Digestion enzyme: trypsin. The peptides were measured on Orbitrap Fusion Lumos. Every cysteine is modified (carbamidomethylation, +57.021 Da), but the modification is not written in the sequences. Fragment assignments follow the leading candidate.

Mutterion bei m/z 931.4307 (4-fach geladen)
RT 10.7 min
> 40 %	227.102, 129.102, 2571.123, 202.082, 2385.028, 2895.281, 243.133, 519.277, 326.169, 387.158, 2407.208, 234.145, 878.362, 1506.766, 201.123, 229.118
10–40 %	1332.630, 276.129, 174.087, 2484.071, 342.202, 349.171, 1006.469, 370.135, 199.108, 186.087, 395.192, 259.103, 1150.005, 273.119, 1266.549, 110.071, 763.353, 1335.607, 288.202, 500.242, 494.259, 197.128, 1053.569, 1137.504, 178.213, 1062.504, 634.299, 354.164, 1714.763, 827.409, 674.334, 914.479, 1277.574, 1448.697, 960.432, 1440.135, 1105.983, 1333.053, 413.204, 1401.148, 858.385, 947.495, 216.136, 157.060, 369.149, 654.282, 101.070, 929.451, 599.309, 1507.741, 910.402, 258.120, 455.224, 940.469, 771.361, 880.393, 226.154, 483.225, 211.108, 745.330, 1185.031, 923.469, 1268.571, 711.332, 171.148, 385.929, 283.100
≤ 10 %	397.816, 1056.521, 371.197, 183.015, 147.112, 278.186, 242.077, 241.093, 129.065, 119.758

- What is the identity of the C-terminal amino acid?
  Lysine (K).

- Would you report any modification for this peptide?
  No modification to report.

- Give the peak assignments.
  101.07: imm(Q), 110.07: imm(H), 129.10: y1-18, 147.11: y1, 174.09: a2, 186.09: internal GQ, 197.13: internal VP, 199.11: internal PE-28, 201.12: internal EV-28, 202.08: b2, 211.11: internal EV-18, 216.14: y2-18, 227.10: internal PE, 229.12: internal EV, 234.15: y2, 241.09: b3-18, 242.08: b3-17, 243.13: internal IE, 259.10: b3, 273.12: internal SGQ, 326.17: internal VPE, 342.20: internal IEV, 349.17: y3, 369.15: b4-18, 370.14: b4-17, 387.16: b4, 413.20: internal PEVS, 483.23: b5-17, 500.24: b5, 519.28: y5, 634.30: y6, 711.33: b7-17, 745.33: y7-18, 763.35: y7, 878.36: y8, 1006.47: y9, 1105.98: y20^2+, 1137.50: y10, 1266.55: y11, 1335.61: y25^2+, 1440.14: y27-17^2+, 2385.03: y22, 2484.07: y23, 2571.12: y24

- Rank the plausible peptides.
  #1 NSGQIEVVPEVSVSSSHSSVSSCLEMKDEDGLDSK (confidence 98%)

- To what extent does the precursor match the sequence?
  Calculation gives m/z 931.4306, hence an error of +0.1 ppm.